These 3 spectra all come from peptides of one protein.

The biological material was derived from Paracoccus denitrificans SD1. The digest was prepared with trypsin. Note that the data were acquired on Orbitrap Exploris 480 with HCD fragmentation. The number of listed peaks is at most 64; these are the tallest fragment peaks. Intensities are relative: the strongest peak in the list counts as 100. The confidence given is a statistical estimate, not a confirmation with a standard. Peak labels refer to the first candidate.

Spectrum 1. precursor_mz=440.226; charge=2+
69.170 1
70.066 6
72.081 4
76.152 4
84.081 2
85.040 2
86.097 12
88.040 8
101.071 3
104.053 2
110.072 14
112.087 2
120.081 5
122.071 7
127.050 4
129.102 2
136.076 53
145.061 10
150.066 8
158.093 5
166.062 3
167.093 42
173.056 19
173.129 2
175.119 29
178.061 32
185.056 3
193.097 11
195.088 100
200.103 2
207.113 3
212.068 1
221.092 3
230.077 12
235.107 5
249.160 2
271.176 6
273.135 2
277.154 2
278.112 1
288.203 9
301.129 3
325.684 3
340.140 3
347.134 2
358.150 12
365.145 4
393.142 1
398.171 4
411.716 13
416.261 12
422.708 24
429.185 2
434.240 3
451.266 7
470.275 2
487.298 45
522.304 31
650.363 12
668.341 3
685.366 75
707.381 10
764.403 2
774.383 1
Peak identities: 175.119 (y1) | 288.203 (y2) | 451.266 (y3) | 522.304 (y4) | 685.366 (y5) | 411.716 (y6^2) | 195.088 (b2) | 358.150 (b3) | 429.185 (b4) | 158.093 (y1-NH3) | 271.176 (y2-NH3) | 434.240 (y3-NH3) | 668.341 (y5-NH3) | 340.140 (b3-H2O) | 167.093 (a2) | 207.113 (internal YA-CO) | 235.107 (internal YA) | 249.160 (internal YL-CO) | 273.135 (internal HY-CO) | 277.154 (internal YL) | 301.129 (internal HY) | 398.171 (internal YAY) | 86.097 (imm L/I) | 110.072 (imm H) | 112.087 (imm R-NH3) | 136.076 (imm Y)
Peptide matches:
1. GHYAYLR [99%]
Probable second peptide in the scan: DGGYAQIR [z=2] - 173.056 (b2) | 230.077 (b3) | 393.142 (b4) | 416.261 (y3) | 487.298 (y4) | 650.363 (y5) | 707.381 (y6) | 764.403 (y7)

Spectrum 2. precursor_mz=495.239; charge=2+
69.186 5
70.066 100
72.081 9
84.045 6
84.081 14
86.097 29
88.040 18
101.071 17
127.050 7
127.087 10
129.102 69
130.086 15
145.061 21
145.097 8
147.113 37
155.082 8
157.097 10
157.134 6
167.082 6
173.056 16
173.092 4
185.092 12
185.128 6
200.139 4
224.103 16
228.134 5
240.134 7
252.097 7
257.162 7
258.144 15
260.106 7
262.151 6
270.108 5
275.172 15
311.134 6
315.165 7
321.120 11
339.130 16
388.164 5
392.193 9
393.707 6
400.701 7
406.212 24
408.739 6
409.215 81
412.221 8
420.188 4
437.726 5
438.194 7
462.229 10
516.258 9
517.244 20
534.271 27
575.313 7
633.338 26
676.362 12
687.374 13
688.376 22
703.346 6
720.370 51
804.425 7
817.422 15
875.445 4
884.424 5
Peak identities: 147.113 (y1) | 275.172 (y2) | 406.212 (y3) | 534.271 (y4) | 633.338 (y5) | 720.370 (y6) | 817.422 (y7) | 409.215 (y7^2) | 437.726 (y8^2) | 173.056 (b2) | 270.108 (b3) | 129.102 (y1-H2O) | 130.086 (y1-NH3) | 257.162 (y2-H2O) | 258.144 (y2-NH3) | 516.258 (y4-H2O) | 517.244 (y4-NH3) | 703.346 (y6-NH3) | 400.701 (y7-NH3^2) | 252.097 (b3-H2O) | 339.130 (b4-H2O) | 438.194 (b5-H2O) | 88.040 (a1) | 145.061 (a2) | 127.087 (internal GP-CO) | 155.082 (internal GP) | 157.097 (internal PS-CO) | 167.082 (internal PS-H2O) | 185.092 (internal PS) | 200.139 (internal VQ-CO) | 228.134 (internal VQ) | 260.106 (internal QM) | 315.165 (internal SVQ) | 388.164 (internal QMQ) | 412.221 (internal PSVQ) | 70.066 (imm P) | 72.081 (imm V) | 84.045 (imm Q-NH3) | 84.081 (imm K-NH3) | 101.071 (imm Q)
Peptide matches:
1. DGPSVQMQK [99%]

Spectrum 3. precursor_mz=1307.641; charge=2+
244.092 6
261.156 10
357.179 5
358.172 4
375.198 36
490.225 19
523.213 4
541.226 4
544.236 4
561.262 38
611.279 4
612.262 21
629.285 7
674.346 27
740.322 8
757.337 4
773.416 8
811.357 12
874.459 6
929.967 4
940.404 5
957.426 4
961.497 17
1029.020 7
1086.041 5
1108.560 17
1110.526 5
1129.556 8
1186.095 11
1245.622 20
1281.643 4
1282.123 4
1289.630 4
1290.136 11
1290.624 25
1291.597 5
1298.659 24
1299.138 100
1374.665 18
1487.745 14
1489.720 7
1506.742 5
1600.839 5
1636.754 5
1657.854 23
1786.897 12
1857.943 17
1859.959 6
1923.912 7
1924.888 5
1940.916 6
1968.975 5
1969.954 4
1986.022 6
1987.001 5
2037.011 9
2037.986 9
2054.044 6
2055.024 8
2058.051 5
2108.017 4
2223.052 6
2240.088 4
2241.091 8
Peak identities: 261.156 (y3) | 375.198 (y4) | 490.225 (y5) | 561.262 (y6) | 674.346 (y7) | 773.416 (y8) | 874.459 (y9) | 961.497 (y10) | 1108.560 (y11) | 1245.622 (y12) | 1374.665 (y13) | 1487.745 (y14) | 1600.839 (y15) | 1657.854 (y16) | 1786.897 (y17) | 1857.943 (y18) | 1029.020 (y20^2) | 1086.041 (y21^2) | 1129.556 (y22^2) | 1186.095 (y23^2) | 244.092 (b2) | 357.179 (b3) | 629.285 (b6) | 757.337 (b7) | 957.426 (b9) | 1940.916 (b18) | 2054.044 (b19) | 2240.088 (b21) | 358.172 (y4-NH3) | 544.236 (y6-NH3) | 1968.975 (y19-NH3) | 2241.091 (y22-NH3) | 541.226 (b5-NH3) | 611.279 (b6-H2O) | 612.262 (b6-NH3) | 740.322 (b7-NH3) | 811.357 (b8-NH3) | 940.404 (b9-NH3) | 1636.754 (b15-NH3) | 1923.912 (b18-NH3) | 2037.011 (b19-NH3) | 2108.017 (b20-NH3) | 2223.052 (b21-NH3) | 1299.138 (precursor-NH3^2)
Peptide matches:
1. QDLSNAQAEGLIEHFSTVIADNGGK [99%]

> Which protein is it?
Small ribosomal subunit protein bS6 (rpsF, A1B0F8).

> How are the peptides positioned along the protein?
QDLSNAQAEGLIEHFSTVIADNGGK (12-36), GHYAYLR (58-64), DGPSVQMQK (98-106).

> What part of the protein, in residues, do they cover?
Coverage 31% (41/131 residues).